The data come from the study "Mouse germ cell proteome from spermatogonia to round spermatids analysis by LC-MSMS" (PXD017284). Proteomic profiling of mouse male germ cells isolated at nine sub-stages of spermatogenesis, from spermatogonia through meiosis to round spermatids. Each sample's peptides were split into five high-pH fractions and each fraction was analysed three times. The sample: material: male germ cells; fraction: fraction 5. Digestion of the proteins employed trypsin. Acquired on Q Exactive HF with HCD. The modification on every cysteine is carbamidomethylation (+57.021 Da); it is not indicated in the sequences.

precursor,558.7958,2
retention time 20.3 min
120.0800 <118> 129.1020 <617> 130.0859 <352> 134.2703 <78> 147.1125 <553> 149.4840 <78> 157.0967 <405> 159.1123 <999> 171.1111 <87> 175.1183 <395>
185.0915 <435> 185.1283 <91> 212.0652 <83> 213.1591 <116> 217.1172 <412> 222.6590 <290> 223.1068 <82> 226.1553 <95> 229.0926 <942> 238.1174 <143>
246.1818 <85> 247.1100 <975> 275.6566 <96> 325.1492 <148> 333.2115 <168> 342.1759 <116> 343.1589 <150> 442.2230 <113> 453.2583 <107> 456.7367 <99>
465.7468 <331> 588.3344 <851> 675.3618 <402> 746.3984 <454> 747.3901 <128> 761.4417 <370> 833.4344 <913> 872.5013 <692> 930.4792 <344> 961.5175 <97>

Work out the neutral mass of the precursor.
Neutral mass = 2 × (m/z − 1.00728) = 1115.577 Da.

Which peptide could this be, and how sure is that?
1. SVPSASPGTSVK	99%

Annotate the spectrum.
y1-H2O: 129.10
y1-NH3: 130.09
y1: 147.11
PS-CO internal: 157.10
a2: 159.11
PS internal: 185.09
y2: 246.18
y3: 333.21
PSAS internal: 343.16
b5: 442.22
y10-H2O 2+: 456.74
y10 2+: 465.75
y6: 588.33
y7: 675.36
y8: 746.40
y9: 833.43
y10: 930.48

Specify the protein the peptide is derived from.
Cytoplasmic dynein 1 light intermediate chain 2 (Dync1li2, Q6PDL0), residues 402 to 413.